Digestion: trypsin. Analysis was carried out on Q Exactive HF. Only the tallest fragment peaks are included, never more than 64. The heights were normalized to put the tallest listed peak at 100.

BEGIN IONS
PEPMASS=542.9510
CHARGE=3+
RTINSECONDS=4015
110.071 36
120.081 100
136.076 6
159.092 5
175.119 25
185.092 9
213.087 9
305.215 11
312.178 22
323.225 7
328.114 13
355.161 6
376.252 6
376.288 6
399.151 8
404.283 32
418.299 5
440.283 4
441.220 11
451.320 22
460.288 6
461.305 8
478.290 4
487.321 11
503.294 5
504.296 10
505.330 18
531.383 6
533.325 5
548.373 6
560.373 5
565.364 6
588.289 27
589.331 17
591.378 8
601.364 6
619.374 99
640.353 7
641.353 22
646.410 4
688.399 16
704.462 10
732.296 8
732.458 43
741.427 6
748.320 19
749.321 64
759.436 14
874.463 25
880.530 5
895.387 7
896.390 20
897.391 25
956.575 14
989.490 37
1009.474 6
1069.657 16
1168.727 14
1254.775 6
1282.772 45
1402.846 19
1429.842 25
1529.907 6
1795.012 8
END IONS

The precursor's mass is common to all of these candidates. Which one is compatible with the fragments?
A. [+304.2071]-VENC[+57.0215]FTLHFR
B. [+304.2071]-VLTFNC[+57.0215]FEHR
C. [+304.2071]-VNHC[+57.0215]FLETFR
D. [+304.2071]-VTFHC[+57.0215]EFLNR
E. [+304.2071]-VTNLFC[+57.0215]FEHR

The answer is E. Looking at matched b and y ions, we get 3 for A, 6 for B, 2 for C, 3 for D and 10 for E.

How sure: 99%
Ion assignments:
mz,ion
175.119,y1 +R
312.178,y2 +H
441.220,y3 +E
588.289,y4 +F
748.320,y5 +C[+57.0215]
895.387,y6 +F
404.283,b1 +[+304.2071]-V
505.330,b2 +T
619.374,b3 +N
732.458,b4 +L
487.321,b2-H2O
601.364,b3-H2O
376.288,a1
591.378,a3
704.462,a4
110.071,imm H
120.081,imm F
305.215,whole tag